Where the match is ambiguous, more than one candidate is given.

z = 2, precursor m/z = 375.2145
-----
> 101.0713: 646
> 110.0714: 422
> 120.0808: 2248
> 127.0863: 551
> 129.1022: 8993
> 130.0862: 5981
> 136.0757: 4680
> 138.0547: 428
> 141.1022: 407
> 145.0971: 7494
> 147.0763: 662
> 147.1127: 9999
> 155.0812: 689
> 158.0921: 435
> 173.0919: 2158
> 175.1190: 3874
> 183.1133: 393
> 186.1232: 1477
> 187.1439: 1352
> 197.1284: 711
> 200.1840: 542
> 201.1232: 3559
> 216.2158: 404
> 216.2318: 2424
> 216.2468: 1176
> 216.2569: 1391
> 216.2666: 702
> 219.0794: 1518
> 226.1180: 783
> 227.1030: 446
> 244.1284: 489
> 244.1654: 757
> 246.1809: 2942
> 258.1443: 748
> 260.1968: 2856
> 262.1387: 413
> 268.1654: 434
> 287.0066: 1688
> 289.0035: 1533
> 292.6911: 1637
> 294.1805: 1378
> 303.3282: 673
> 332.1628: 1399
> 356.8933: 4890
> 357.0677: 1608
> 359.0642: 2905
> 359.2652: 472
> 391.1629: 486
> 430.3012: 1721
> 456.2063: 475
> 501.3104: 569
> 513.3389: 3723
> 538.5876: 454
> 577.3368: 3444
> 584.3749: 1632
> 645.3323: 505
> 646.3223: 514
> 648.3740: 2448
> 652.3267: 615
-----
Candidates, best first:
1. TAM[+15.9949]ALVK [very strong, 99%]
Molecular formula: C32H60N8O10S; Theoretical neutral mass: 748.4153 Da; Error: -1.2 ppm; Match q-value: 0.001; Protein: N-acetyl-gamma-glutamyl-phosphate reductase (argC, B9L824); Precursor neutral mass: 748.414 Da; Stretches of unproven order: none
Matched peaks:
-----
> 101.0713: 646 n/a
> 110.0714: 422 n/a
> 120.0808: 2248 n/a
> 127.0863: 551 n/a
> 129.1022: 8993 y1-H2O
> 130.0862: 5981 y1-NH3
> 136.0757: 4680 n/a
> 138.0547: 428 n/a
> 141.1022: 407 n/a
> 145.0971: 7494 a2
> 147.0763: 662 n/a
> 147.1127: 9999 y1
> 155.0812: 689 b2-H2O
> 158.0921: 435 n/a
> 173.0919: 2158 b2
> 175.1190: 3874 n/a
> 183.1133: 393 n/a
> 186.1232: 1477 n/a
> 187.1439: 1352 n/a
> 197.1284: 711 n/a
> 200.1840: 542 n/a
> 201.1232: 3559 n/a
> 216.2158: 404 n/a
> 216.2318: 2424 n/a
> 216.2468: 1176 n/a
> 216.2569: 1391 n/a
> 216.2666: 702 n/a
> 219.0794: 1518 n/a
> 226.1180: 783 n/a
> 227.1030: 446 n/a
> 244.1284: 489 n/a
> 244.1654: 757 n/a
> 246.1809: 2942 y2
> 258.1443: 748 n/a
> 260.1968: 2856 n/a
> 262.1387: 413 n/a
> 268.1654: 434 n/a
> 287.0066: 1688 n/a
> 289.0035: 1533 n/a
> 292.6911: 1637 n/a
> 294.1805: 1378 n/a
> 303.3282: 673 n/a
> 332.1628: 1399 int(M[+15.9949]AL)
> 356.8933: 4890 n/a
> 357.0677: 1608 n/a
> 359.0642: 2905 n/a
> 359.2652: 472 y3
> 391.1629: 486 b4
> 430.3012: 1721 y4
> 456.2063: 475 n/a
> 501.3104: 569 n/a
> 513.3389: 3723 y5-CH4SO
> 538.5876: 454 n/a
> 577.3368: 3444 y5
> 584.3749: 1632 y6-CH4SO
> 645.3323: 505 n/a
> 646.3223: 514 n/a
> 648.3740: 2448 y6
> 652.3267: 615 n/a
-----

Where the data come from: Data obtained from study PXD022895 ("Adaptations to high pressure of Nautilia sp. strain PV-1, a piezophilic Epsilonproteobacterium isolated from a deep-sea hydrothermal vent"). The sample comes from Nautilia sp. PV-1. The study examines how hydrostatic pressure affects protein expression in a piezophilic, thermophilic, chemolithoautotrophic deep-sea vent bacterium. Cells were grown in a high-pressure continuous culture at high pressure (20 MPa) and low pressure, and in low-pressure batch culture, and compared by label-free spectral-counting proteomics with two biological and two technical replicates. Conditions of this sample: strain: PV-1; material: cells; genome: NZ_CP026530. For digestion, trypsin was used. Instrument = Q Exactive HF.